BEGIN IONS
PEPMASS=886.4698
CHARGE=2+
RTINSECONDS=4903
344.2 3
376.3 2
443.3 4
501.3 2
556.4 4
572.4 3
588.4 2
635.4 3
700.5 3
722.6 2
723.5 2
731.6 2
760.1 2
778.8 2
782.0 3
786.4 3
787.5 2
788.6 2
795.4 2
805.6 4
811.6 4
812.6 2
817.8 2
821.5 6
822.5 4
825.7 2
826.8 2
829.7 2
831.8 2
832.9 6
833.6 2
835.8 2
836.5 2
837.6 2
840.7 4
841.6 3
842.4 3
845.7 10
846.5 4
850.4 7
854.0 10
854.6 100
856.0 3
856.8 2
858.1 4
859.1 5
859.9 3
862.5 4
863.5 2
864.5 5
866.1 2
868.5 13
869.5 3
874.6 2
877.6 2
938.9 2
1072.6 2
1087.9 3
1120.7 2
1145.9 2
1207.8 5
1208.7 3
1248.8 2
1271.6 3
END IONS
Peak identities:
376.3	y1
1072.6	y6
1271.6	y8
501.3	b3
572.4	b4
700.5	b5
1120.7	b8
635.4	y3-17
845.7	b6-18
846.5	b6-17
Possible sequences:
1. (tmt)-SALAQYQEM(ox)EK(tmt)	fairly high
Chemical formula: C71[13C]8H128N16[15N]2O25S | Calculated monoisotopic mass: 1770.9228 Da | Mass error: +1.3 ppm | Explained intensity: 11% | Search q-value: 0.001 | From protein: BBSome complex member BBS4 (Bbs4, Q8C1Z7) | Position in protein: 390-400 | Observed mass: 1770.925 Da | Order taken from the database: S1-L3, Y6-E8, M9-E10

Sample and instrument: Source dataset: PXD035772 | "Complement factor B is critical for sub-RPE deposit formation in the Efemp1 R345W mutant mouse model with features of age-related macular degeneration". This one is from Mus musculus. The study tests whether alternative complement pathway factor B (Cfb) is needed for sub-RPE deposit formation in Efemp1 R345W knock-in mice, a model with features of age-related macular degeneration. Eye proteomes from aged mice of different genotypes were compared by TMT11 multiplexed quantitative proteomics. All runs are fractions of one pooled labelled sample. The sample was digested using trypsin. Fragmentation by CID; spectra measured on Orbitrap Fusion Lumos. Fragment masses are of low resolution, good to about 0.5 m/z.